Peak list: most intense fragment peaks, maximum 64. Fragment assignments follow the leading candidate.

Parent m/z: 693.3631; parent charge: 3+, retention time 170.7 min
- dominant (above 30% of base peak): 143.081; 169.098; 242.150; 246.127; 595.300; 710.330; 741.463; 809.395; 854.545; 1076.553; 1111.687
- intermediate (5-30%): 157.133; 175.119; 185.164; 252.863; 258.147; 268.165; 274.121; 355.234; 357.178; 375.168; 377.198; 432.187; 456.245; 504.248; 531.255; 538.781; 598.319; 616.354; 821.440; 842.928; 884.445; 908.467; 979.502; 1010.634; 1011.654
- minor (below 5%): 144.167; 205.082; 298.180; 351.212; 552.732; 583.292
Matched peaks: y1 at 175.119 | y3 at 377.198 | y5 at 595.300 | y6 at 710.330 | y7 at 809.395 | y8 at 908.467 | y9 at 979.502 | y10 at 1076.553 | y10^2 at 538.781 | b1 at 143.081 | b2 at 242.150 | b3 at 355.234 | b5 at 598.319 | int PA at 169.098 | int TGV at 258.147 | int VPA at 268.165 | int AAM at 274.121 | int LQD at 357.178 | int VLQD at 456.245 | int LQDF at 504.248
Putative peptide: (+43.01)-VVLQDFTGVPAVVDFAAMR (85%)
PTMs: carbamylation on the N-terminus
Elemental formula: C94H148N24O27S
Calculated mass: 2077.0666 Da
Source protein: Cytoplasmic aconitate hydratase (NEMVEDRAFT_v1g93721, A7RU37)
Taxon: Nematostella vectensis
Measured neutral mass: 2077.067 Da
Residues the ladder does not order: Q4-D5, F6-V9, F15-A16, A17-M18

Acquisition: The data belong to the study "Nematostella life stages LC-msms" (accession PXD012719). The sample material stems from Nematostella vectensis. The study compares proteomes, especially toxin abundances, across life stages of the sea anemone Nematostella vectensis. Unfertilized eggs (4 replicates) were re-run separately from other stages to avoid carry-over of abundant adult toxins, and one adult female sample was re-run for comparability with the earlier dataset. Cleaved with trypsin. The instrument was Q Exactive, and the fragmentation method was HCD.